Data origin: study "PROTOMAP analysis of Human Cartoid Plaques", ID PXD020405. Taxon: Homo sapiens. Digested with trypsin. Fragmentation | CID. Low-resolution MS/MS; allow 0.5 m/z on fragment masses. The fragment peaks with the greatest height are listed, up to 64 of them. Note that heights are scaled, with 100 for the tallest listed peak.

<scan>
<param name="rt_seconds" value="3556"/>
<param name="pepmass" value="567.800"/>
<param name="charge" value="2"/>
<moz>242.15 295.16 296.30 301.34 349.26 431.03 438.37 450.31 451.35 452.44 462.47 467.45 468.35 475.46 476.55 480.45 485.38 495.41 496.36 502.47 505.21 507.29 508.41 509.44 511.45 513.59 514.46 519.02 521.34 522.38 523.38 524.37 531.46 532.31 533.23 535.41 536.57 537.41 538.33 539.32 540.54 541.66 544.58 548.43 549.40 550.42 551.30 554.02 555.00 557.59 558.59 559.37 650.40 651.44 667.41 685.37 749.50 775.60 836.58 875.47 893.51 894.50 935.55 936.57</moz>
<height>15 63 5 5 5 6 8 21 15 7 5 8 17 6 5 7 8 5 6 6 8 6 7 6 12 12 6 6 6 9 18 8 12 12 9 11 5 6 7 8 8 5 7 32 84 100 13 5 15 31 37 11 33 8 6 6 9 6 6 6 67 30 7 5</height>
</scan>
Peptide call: LQGSVTVTC(pam)R - 75%
Fragment ions:
242.15	b2
349.26	y2
438.37	y8-H2O++
450.31	y3
468.35	b5-NH3
485.38	b5
511.45	y9++
532.31	y4-NH3
549.40	y4
558.59	precursor-H2O++
650.40	y5
651.44	y5 13C
667.41	b7-H2O
685.37	b7
749.50	y6
836.58	y7
875.47	y8-H2O
893.51	y8
894.50	y8 13C